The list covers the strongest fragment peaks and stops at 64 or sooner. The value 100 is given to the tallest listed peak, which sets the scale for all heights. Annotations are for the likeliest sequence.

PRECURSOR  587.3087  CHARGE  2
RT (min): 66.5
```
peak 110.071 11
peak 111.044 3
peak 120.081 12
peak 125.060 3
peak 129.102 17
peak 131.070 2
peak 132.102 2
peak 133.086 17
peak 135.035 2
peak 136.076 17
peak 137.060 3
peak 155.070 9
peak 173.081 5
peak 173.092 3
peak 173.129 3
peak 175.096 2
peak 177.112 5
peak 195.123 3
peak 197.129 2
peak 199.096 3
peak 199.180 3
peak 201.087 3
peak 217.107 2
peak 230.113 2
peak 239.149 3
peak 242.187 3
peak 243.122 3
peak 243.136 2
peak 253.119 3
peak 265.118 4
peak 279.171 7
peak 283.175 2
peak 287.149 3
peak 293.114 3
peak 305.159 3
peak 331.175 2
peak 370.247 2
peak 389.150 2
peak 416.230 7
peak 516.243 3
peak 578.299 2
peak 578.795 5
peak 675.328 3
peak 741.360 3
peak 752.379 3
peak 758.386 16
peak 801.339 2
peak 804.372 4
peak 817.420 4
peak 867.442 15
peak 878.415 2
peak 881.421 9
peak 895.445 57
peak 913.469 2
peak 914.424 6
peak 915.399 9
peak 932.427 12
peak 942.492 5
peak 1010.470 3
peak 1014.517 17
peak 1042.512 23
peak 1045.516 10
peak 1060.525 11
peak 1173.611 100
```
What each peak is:
132.102 → y1 +L
279.171 → y2 +F
416.230 → y3 +H
675.328 → y5 +MQ
804.372 → y6 +E
932.427 → y7 +Q
1045.516 → y8 +I
242.187 → b2 +KI
370.247 → b3 +Q
758.386 → b6 +EMQ
895.445 → b7 +H
1042.512 → b8 +F
914.424 → y7-H2O
915.399 → y7-NH3
741.360 → b6-NH3
878.415 → b7-NH3
1014.517 → a8
578.299 → precursor-H2O²⁺
578.795 → precursor-NH3²⁺
1173.611 → precursor
389.150 → int. QEM
110.071 → imm H
120.081 → imm F
Candidate: KIQEMQHFL
Confidence: 0.99
Other candidates: none
Theoretical neutral mass: 1172.6012 Da | Mass error: +1.4 ppm | Cleavages seen: 7 of 8 | Organism: Homo sapiens | Measured neutral mass: 1172.603 Da

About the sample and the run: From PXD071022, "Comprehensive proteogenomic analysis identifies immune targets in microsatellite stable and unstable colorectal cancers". The sample derives from Homo sapiens. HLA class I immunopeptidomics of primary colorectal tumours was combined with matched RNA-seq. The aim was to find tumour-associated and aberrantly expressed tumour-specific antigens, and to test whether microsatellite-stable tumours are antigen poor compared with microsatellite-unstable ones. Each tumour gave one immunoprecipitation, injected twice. Sample details: material: primary tumor tissue (colon); clinical group: colorectal adenocarcinoma; extract: HLA class I peptides (W6/32 immunoprecipitation). The analysis was done without digesting the sample with a protease. The measurements were made on Orbitrap Ascend.